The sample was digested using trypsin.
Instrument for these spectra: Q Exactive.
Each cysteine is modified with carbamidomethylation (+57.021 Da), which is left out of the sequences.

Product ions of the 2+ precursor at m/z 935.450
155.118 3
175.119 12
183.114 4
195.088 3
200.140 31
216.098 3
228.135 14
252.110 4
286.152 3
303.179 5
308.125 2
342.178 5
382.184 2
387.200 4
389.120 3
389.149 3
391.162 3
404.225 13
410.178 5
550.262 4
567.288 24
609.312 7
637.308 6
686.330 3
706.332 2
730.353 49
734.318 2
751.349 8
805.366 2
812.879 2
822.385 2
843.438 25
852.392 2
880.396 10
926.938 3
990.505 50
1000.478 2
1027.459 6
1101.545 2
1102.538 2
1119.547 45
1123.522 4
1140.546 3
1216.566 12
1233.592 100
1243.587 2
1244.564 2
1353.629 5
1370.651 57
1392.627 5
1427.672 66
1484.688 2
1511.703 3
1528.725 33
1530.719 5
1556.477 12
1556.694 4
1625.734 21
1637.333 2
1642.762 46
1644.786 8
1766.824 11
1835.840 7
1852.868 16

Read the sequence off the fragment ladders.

With m/z 935.450 and charge 2+, the precursor has a neutral mass of 1868.885 Da.

y series | from C-terminus | start H2O + H+ (19.018):
y1 175.119: +156.101 = R
y2 303.179: +128.060 = Q
y3 404.225: +101.046 = T
y4 567.288: +163.063 = Y
y5 730.353: +163.065 = Y
y6 843.438: +113.085 = L/I
y7 990.505: +147.067 = F
y8 1119.547: +129.042 = E
y9 1233.592: +114.045 = N
y10 1370.651: +137.059 = H
y11 1427.672: +57.021 = G
y12 1528.725: +101.053 = T
y13 1642.762: +114.037 = N
From the last y ion up to MH+: 227.13 = possibly A + R, or L/I + N, or Q + V

b-ion ladder, read starting at the N-terminus, from a single proton (1.007):
b2 228.135: +227.128 = possibly A + R, or L/I + N, or Q + V
b3 342.178: +114.043 = N
b 637.308: +295.130 = an unassigned stretch
b 751.349: +114.041 = N
b 880.396: +129.047 = E
b 1027.459: +147.063 = F
b 1140.546: +113.087 = L/I

So far the sequence reads <227.128>NTGHNEFLYYTQR, with masses in place of the unread parts. Mass does not tell L from I, so L stands for either.

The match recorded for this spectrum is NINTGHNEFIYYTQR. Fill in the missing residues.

227.128: NI, 227.127 by calculation
Peptide mass: 1868.881 Da (calculated).

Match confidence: firm
Fragment matches:
  175.119 y1
  195.088 int(GH)
  200.140 a2
  216.098 int(NT)
  228.135 b2
  252.110 int(HN)
  286.152 y2-17
  303.179 y2
  342.178 b3
  387.200 y3-17
  391.162 int(NEF)
  404.225 y3
  410.178 int(NTGH)
  550.262 y4-17
  567.288 y4
  609.312 a6
  637.308 b6
  730.353 y5
  734.318 b7-17
  751.349 b7
  812.879 y13-18^2
  843.438 y6
  852.392 a8
  880.396 b8
  926.938 parent-17^2
  990.505 y7
  1027.459 b9
  1101.545 y8-18
  1102.538 y8-18 isotope
  1119.547 y8
  1123.522 b10-17
  1140.546 b10
  1216.566 y9-17
  1233.592 y9
  1353.629 y10-17
  1370.651 y10
  1427.672 y11
  1511.703 y12-17
  1528.725 y12
  1625.734 y13-17
  1642.762 y13